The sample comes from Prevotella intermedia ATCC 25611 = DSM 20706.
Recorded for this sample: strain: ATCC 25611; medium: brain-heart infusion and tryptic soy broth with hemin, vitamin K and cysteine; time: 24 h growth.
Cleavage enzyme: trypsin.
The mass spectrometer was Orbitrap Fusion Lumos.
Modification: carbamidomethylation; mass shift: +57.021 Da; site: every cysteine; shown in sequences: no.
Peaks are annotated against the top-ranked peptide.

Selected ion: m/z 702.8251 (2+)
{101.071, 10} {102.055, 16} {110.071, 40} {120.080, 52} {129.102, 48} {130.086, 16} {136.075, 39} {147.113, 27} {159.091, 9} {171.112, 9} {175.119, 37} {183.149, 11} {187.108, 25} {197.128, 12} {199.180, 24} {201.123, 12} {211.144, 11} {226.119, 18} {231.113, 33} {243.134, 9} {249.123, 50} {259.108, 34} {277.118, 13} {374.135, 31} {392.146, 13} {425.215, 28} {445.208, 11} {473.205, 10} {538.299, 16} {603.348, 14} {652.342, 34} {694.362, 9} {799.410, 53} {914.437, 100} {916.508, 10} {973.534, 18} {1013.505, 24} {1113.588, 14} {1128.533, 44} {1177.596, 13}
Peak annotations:
* 914.437 = y7
* 799.410 = y6
* 120.080 = Imm-F
* 249.123 = a2
* 1128.533 = y9
* 136.075 = Imm-Y
* 175.119 = y1
* 259.108 = b2-H2O
* 652.342 = y5
* 374.135 = b3-H2O
* 425.215 = y3
* 1013.505 = y8
* 538.299 = y4
* 102.055 = a1
* 277.118 = b2
* 392.146 = b3
* 473.205 = b4-H2O
Leading candidate: EFDVDFNIYSR 0.99
Modifications: none; Molecular formula: C64H89N15O21; Precursor error: -0.1 ppm; Intensity explained: 60%; Bonds covered: 8 of 10; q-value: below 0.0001; Protein match: Cell surface protein (CLI71_06210, A0A2A6EFS5); Residues: 933-943; Organism: Prevotella intermedia; Measured neutral mass: 1403.636 Da; Residues the ladder does not order: E1-F2, Y9-S10